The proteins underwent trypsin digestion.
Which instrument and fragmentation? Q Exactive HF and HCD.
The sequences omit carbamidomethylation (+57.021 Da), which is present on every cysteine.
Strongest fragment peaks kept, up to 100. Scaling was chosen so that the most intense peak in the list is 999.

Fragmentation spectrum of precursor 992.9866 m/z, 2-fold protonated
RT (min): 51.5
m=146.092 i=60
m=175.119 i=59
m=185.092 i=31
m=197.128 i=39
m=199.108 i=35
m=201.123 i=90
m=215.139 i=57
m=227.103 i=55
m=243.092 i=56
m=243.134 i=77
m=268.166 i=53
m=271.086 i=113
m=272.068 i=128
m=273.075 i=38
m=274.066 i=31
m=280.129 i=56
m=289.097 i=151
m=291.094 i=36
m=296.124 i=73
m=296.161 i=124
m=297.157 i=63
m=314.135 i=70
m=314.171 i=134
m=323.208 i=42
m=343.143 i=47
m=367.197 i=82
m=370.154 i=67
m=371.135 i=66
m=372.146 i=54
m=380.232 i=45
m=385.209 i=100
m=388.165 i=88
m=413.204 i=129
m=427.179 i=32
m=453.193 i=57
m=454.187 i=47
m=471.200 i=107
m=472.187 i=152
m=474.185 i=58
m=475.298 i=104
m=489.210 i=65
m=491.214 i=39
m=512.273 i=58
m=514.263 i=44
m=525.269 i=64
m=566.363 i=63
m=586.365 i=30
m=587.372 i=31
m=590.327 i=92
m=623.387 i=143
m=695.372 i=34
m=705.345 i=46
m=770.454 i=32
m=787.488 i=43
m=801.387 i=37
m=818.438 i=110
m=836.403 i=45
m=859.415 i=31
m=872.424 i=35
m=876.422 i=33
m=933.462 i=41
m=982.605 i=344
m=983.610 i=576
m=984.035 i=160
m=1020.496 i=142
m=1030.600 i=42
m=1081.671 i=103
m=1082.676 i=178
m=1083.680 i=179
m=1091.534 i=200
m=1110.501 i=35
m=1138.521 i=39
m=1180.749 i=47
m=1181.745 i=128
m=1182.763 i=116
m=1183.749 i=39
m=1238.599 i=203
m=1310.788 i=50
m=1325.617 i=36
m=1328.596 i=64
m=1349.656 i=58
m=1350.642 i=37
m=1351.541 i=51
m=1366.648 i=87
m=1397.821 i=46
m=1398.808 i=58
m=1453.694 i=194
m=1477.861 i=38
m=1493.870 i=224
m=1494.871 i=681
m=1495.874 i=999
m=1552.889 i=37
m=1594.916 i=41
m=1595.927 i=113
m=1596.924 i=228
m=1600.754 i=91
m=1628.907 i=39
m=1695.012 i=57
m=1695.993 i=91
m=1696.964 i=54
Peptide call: ELAAFSQFASDLDDATRK
Estimated confidence: firm, 99%
Could also be: n/a
Mods: none
Matched intensity: 20%
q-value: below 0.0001
Neutral mass: 1983.959 Da
Peaks accounted for: 475.30 [y4] | 590.33 [y5] | 705.35 [y6] | 818.44 [y7] | 933.46 [y8] | 1020.50 [y9] | 1091.53 [y10] | 1238.60 [y11] | 1366.65 [y12] | 1453.69 [y13] | 1600.75 [y14] | 836.40 [y15(2+)] | 243.13 [b2] | 314.17 [b3] | 385.21 [b4] | 296.16 [b3-H2O] | 367.20 [b4-H2O] | 514.26 [b5-H2O] | 876.42 [b8-H2O] | 215.14 [a2]